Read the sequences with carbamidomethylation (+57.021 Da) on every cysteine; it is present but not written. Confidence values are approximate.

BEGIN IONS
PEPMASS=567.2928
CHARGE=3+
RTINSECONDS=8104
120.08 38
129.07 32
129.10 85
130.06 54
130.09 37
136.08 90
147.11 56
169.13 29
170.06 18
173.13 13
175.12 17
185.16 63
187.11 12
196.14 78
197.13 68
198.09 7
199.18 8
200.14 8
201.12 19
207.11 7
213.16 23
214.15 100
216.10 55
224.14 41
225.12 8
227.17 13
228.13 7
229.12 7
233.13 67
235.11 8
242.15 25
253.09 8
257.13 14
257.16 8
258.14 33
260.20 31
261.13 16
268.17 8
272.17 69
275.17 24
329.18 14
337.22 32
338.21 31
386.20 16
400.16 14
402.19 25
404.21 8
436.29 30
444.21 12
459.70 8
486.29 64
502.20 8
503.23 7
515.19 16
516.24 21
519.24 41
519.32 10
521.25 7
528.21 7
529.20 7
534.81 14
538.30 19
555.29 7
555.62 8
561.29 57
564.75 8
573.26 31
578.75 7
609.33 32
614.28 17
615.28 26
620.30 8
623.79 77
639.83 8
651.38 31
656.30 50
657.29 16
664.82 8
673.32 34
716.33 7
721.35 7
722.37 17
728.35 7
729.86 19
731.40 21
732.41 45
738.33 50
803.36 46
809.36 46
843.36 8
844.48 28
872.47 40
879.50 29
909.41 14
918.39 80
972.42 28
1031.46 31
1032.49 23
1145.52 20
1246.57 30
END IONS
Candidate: QILVTNLDFHDEQK
Conf.: 99%
Elemental formula: C75H118N20O25
Monoisotopic mass: 1698.8577 Da
Share of listed intensity explained: 55%
From protein: Delta-1-pyrroline-5-carboxylate synthase (ALDH18A1, P54886)
Residues: 186-199
Taxon: Homo sapiens
Measured neutral mass: 1698.857 Da
Fragment matches: y1 = 147.11; y2 = 275.17; y3 = 404.21; y4 = 519.24; y5 = 656.30; y6 = 803.36; y6(2+) = 402.19; y7 = 918.39; y7(2+) = 459.70; y8 = 1031.46; y8(2+) = 516.24; y9 = 1145.52; y9(2+) = 573.26; y10 = 1246.57; y10(2+) = 623.79; y11(2+) = 673.32; y12(2+) = 729.86; b2 = 242.15; y1-18 = 129.10; y1-17 = 130.09; y2-18 = 257.16; y2-17 = 258.14; y3-18 = 386.20; y9-17(2+) = 564.75; y11-17(2+) = 664.82; y12-17(2+) = 721.35; b2-18 = 224.14; b2-17 = 225.12; b3-18 = 337.22; b3-17 = 338.21; b4-18 = 436.29; b6-18 = 651.38; b8-18 = 879.50; b11-18(2+) = 639.83; a2 = 214.15; parent-18(3+) = 561.29; VT-28 internal = 173.13; LV-28 internal = 185.16; TN-18 internal = 198.09; IL-28 internal = 199.18; NL-28 internal = 200.14; VT internal = 201.12; LV internal = 213.16; TN internal = 216.10; IL internal = 227.17; NL internal = 228.13; LD internal = 229.12; HD internal = 253.09; TNL internal = 329.18; DFH internal = 400.16; TNLD internal = 444.21; FHDE internal = 529.20; imm F = 120.08

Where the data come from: Sample origin: Homo sapiens. Sample conditions: strain: K562; treatment: none (nuclear proteome); extract: nuclear extract, FASP digest; method: label-free, SAX fractionation; fraction: SAX pH 8. How were the ions fragmented? By HCD.